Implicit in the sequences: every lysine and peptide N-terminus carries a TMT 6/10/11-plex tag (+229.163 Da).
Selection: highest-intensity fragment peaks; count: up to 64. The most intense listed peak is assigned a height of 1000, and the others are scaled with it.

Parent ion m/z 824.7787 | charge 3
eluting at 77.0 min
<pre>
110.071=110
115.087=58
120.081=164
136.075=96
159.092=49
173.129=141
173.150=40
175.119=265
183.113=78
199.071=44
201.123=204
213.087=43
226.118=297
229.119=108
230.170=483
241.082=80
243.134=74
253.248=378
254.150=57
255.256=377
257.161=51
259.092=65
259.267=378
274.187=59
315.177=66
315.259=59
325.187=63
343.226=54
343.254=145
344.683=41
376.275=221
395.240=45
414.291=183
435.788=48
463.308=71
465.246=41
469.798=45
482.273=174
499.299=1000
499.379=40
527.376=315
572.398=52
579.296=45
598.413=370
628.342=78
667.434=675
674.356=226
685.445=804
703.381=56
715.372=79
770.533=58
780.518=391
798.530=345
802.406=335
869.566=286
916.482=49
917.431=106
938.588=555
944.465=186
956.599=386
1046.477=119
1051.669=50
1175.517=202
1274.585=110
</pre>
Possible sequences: {"LALASLASIEVEEDSSEPQVR": "high, 90%"}
Mods: only the fixed ones
Theoretical neutral mass: 2471.2958 Da
Error: +7.5 ppm
Intensity explained: 74%
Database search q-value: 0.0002
Precursor neutral mass: 2471.314 Da
Residues the ladder does not order: I9-E10, P18-Q19
What each peak is:
mz,ion
499.299,y4+
685.445,b5+
667.434,b5-H2O+
938.588,b8-H2O+
230.170,whole tag
780.518,b6-H2O+
956.599,b8+
598.413,b4+
798.530,b6+
802.406,y7+
527.376,b3+
226.118,int(PQ)
869.566,b7+
175.119,y1+
201.123,int(SL)
1175.517,y10+
414.291,b2+
482.273,y4-NH3+
343.254,b1+
173.129,int(SL-CO)
1046.477,y9+
1274.585,y11+
229.119,int(EV)
917.431,y8+
241.082,int(EE-H2O)
715.372,y6+
628.342,y5+
183.113,int(SL-H2O)
243.134,int(IE)
259.092,int(EE)
325.187,int(PQV)
315.259,a1+
274.187,y2+
770.533,a6+
257.161,y2-NH3+
1051.669,b9-H2O+
499.379,a3+

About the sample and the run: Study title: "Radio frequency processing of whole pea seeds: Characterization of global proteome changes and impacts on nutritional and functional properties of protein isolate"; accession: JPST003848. Sample origin: Lathyrus oleraceus subsp. oleraceus. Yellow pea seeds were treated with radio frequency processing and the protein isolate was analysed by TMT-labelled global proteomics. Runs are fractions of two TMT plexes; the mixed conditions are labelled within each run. Sample conditions: material: seed protein isolate. The protein sample was treated with trypsin for digestion. Tandem mass spectra were obtained on Q Exactive.